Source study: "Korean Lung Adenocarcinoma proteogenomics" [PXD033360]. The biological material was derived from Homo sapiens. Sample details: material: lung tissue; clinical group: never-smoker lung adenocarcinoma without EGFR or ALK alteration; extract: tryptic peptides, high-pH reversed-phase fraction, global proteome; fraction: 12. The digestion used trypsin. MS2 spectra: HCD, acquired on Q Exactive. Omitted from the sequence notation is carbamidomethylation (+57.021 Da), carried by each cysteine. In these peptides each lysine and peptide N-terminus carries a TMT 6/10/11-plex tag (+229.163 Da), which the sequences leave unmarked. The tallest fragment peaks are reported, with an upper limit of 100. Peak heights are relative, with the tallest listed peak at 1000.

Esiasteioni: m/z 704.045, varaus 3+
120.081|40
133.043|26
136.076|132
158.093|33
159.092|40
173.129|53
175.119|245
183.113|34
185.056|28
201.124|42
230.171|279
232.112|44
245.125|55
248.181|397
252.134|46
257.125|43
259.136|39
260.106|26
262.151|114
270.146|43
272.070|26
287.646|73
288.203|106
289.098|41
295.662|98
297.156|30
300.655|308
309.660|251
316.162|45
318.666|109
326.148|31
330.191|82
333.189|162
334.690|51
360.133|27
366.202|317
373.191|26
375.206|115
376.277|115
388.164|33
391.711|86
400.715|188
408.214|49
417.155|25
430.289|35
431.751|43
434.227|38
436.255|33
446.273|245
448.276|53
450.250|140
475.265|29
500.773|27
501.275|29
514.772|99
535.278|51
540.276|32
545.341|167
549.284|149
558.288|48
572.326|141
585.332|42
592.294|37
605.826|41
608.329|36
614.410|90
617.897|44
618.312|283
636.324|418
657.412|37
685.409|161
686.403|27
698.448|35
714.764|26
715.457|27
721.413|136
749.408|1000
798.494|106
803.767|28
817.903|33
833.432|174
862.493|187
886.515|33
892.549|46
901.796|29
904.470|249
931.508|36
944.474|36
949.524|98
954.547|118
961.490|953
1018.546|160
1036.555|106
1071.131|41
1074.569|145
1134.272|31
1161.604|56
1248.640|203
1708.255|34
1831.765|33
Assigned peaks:
175.119: y1 +R
262.151: y2 +S
333.189: y3 +A
446.273: y4 +I
545.341: y5 +V
833.432: y7 +QC
904.470: y8 +A
961.490: y9 +G
1074.569: y10 +L
1161.604: y11 +S
1248.640: y12 +S
434.227: b2 +GM(ox)
535.278: b3 +T
636.324: b4 +T
749.408: b5 +L
862.493: b6 +L
949.524: b7 +S
1036.555: b8 +S
158.093: y1-17
245.125: y2-17
316.162: y3-17
408.214: y7-18^2
572.326: b4-64
618.312: b4-18
685.409: b5-64
798.494: b6-64
931.508: b7-18
1018.546: b8-18
608.329: a4
721.413: a5
173.129: internal LS-28
183.113: internal LS-18
201.124: internal LS
232.112: internal CV-28
257.125: internal GAQ
260.106: internal CV
289.098: internal QC
360.133: internal AQC
373.191: internal CVI
388.164: internal QCV
417.155: internal GAQC
133.043: immonium C(cam)
230.171: tag ion
Likeliest peptide: GM(ox)TTLLSSLGAQCVIASR
Posterior probability: 99%
Elemental formula: C85[13C]4H157N24[15N]O29S2
Explained intensity: 60%
Cleavages seen: 15 of 17
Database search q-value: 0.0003
Protein: 2,4-dienoyl-CoA reductase [(3E)-enoyl-CoA-producing], mitochondrial (DECR1, Q16698)
Protein positions: 74-91
Species: Homo sapiens
Order not shown by the fragments: G1-M2, Q12-C13